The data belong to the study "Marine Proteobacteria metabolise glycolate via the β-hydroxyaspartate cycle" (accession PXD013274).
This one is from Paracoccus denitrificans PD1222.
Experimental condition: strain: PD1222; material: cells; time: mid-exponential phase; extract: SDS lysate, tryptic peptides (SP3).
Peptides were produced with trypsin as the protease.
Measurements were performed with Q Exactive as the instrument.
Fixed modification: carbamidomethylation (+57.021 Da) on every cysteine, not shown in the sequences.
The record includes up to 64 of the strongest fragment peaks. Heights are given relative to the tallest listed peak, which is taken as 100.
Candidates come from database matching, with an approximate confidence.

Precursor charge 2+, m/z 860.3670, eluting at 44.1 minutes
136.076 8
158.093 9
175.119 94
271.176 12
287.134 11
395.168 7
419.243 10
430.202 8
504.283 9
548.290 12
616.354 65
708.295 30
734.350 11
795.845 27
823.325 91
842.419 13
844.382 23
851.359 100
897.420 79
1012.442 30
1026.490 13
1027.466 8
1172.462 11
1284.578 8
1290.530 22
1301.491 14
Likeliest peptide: ESGRYDDYGEEMLR
Match probability: 0.99
Competing matches: nothing close
Modified residues: none | Precursor mass error: -0.7 ppm | Backbone bonds with an ion: 8 of 13 | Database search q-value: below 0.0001 | Source protein: Proline--tRNA ligase (proS, A1B1L0) | Location: 82-95 | Observed mass: 1718.719 Da | Residues the ladder does not order: S2-R4, Y5-D6, G9-E10, M12-L13
Interpreted peaks:
- immonium Y, 136.076
- y1-NH3, 158.093
- y1, 175.119
- y2-NH3, 271.176
- y3, 419.243
- b4, 430.202
- y4, 548.290
- b6, 708.295
- y6, 734.350
- y13 2+, 795.845
- b7, 823.325
- prec-H2O 2+, 851.359
- y7, 897.420
- y8, 1012.442
- y10, 1290.530
- b11, 1301.491